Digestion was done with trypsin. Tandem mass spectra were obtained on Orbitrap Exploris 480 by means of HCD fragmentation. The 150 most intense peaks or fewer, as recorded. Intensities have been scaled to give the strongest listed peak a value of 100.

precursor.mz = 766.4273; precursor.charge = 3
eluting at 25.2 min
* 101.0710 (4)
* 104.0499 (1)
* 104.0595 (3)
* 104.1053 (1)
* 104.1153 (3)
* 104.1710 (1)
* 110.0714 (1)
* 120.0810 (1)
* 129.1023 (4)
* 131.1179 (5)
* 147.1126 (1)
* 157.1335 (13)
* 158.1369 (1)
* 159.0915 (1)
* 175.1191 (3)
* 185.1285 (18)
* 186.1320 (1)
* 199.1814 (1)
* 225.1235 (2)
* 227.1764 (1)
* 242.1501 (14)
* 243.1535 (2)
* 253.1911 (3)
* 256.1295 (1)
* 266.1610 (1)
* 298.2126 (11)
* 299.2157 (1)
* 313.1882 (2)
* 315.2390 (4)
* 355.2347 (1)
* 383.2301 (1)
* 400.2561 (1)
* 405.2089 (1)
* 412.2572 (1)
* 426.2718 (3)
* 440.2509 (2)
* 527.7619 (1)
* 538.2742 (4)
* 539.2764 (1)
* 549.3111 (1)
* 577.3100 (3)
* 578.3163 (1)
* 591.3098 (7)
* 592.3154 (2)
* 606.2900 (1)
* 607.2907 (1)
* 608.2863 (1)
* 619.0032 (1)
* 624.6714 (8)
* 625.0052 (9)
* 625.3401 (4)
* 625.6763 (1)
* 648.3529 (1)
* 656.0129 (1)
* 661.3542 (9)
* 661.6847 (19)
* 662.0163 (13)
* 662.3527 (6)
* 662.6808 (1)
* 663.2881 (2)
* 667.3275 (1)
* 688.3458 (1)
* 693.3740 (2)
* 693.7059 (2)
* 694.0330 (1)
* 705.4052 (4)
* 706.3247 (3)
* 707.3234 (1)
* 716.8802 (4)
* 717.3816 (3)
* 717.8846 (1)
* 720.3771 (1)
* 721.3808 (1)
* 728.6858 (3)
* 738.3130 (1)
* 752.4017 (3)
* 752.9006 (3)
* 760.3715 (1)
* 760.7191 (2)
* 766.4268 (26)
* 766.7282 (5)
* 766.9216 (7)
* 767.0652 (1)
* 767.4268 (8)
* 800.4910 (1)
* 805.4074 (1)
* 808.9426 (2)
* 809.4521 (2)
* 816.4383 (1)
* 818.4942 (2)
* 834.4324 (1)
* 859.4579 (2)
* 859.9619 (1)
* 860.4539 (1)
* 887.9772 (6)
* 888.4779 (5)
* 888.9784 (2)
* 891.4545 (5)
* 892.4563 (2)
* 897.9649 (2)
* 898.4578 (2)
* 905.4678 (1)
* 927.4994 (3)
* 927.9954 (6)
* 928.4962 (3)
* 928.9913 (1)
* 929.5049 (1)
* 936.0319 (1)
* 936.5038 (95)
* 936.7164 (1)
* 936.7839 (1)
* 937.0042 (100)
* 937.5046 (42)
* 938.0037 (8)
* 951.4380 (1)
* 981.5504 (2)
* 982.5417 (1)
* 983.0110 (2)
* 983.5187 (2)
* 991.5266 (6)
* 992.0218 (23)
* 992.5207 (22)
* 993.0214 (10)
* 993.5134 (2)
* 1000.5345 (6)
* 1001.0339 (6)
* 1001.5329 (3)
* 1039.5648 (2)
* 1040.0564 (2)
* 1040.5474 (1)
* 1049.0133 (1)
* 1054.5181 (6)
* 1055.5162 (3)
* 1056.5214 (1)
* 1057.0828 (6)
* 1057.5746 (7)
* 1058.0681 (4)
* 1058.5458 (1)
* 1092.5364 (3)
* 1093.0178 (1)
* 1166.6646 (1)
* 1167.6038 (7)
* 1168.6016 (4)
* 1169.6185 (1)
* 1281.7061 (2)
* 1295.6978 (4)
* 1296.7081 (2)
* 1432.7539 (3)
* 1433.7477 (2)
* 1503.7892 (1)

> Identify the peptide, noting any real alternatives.
  ALIQPGTLAHKLYGKDSVTER (confident)

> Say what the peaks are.
* 175.12 = y1
* 405.21 = y3
* 591.31 = y5
* 834.43 = y7
* 891.45 = y8
* 1054.52 = y9
* 527.76 = y9^2+
* 1167.60 = y10
* 1295.70 = y11
* 648.35 = y11^2+
* 1432.75 = y12
* 716.88 = y12^2+
* 1503.79 = y13
* 752.40 = y13^2+
* 808.94 = y14^2+
* 887.98 = y16^2+
* 936.50 = y17^2+
* 1000.53 = y18^2+
* 1057.08 = y19^2+
* 185.13 = b2
* 298.21 = b3
* 426.27 = b4
* 927.50 = y17-H2O^2+
* 928.00 = y17-NH3^2+
* 991.53 = y18-H2O^2+
* 992.02 = y18-NH3^2+
* 157.13 = a2
* 766.43 = precursor^3+
* 199.18 = LI-CO internal
* 227.18 = LI internal
* 242.15 = IQ internal
* 256.13 = PGT internal
* 266.16 = HK internal
* 355.23 = LIQ internal
* 440.25 = PGTLA internal
* 577.31 = PGTLAH internal
* 101.07 = immonium Q
* 110.07 = immonium H
* 158.14 = a2 isotope
* 186.13 = b2 isotope
* 243.15 = IQ internal isotope
* 299.22 = b3 isotope
* 578.32 = PGTLAH internal isotope
* 592.32 = y5 isotope
* 717.38 = y12^2+ isotope
* 717.88 = y12^2+ 2nd isotope
* 752.90 = y13^2+ isotope
* 888.48 = y16^2+ isotope
* 888.98 = y16^2+ 2nd isotope
* 892.46 = y8 isotope
* 928.50 = y17-NH3^2+ isotope
* 928.99 = y17-NH3^2+ 2nd isotope
* 937.00 = y17^2+ isotope
* 937.50 = y17^2+ 2nd isotope
* 938.00 = y17^2+ 3rd isotope
* 992.52 = y18-NH3^2+ isotope
* 993.02 = y18-NH3^2+ 2nd isotope
* 1001.03 = y18^2+ isotope
* 1001.53 = y18^2+ 2nd isotope
* 1055.52 = y9 isotope
* 1056.52 = y9 2nd isotope
* 1168.60 = y10 isotope
* 1296.71 = y11 isotope
* 1433.75 = y12 isotope

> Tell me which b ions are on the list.
b2, b3 and b4.

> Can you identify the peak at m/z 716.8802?
m/z: 716.8802 | Ion: y12^2+ | Description: the last 12 residues (HKLYGKDSVTER), charge 2+

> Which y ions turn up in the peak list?
y1, y3, y5, y7, y8, y9, y10, y11, y12, y13, y14, y16, y17, y18 and y19.